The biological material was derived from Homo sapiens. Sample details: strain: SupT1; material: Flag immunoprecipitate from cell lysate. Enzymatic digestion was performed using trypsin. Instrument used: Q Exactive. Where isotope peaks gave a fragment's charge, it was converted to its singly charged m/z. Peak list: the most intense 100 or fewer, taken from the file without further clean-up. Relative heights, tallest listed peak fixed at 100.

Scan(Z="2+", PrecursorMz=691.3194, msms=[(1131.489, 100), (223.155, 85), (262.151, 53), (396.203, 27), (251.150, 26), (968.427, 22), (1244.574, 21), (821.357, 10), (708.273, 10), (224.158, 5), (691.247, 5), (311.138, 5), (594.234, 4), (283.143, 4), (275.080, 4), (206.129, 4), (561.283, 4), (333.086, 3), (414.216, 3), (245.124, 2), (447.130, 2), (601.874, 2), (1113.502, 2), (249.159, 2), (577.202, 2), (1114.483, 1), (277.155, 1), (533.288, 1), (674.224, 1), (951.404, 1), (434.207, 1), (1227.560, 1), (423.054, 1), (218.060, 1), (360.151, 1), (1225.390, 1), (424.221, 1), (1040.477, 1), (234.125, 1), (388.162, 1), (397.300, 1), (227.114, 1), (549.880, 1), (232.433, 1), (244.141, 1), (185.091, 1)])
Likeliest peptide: HIYFINC[Carbamidomethyl]GDSR
Probability: 99%
Calculated monoisotopic mass: 1380.6245 Da | Error: -0.2 ppm | Cleavages seen: 7 of 10 | Protein match: Protein phosphatase 1B (PPM1B, O75688) | Species: Homo sapiens | Precursor neutral mass: 1380.624 Da | Residues the ladder does not order: C7-D9, S10-R11
Peak labels: 218.060 is int C[Carbamidomethyl]G, 223.155 is a2, 224.158 is a2 M+1, 244.141 is y2-H2O, 245.124 is y2-NH3, 249.159 is int IY-CO, 251.150 is b2, 262.151 is y2, 275.080 is int NC[Carbamidomethyl], 277.155 is int IY, 283.143 is int YF-CO, 311.138 is int YF, 333.086 is int C[Carbamidomethyl]GD, 360.151 is y3-NH3, 388.162 is int INC[Carbamidomethyl], 396.203 is b3-H2O, 414.216 is b3, 424.221 is int IYF, 447.130 is int NC[Carbamidomethyl]GD, 533.288 is a4, 561.283 is b4, 577.202 is y5-NH3, 594.234 is y5, 708.273 is y6, 821.357 is y7, 951.404 is y8-NH3, 968.427 is y8, 1131.489 is y9, 1244.574 is y10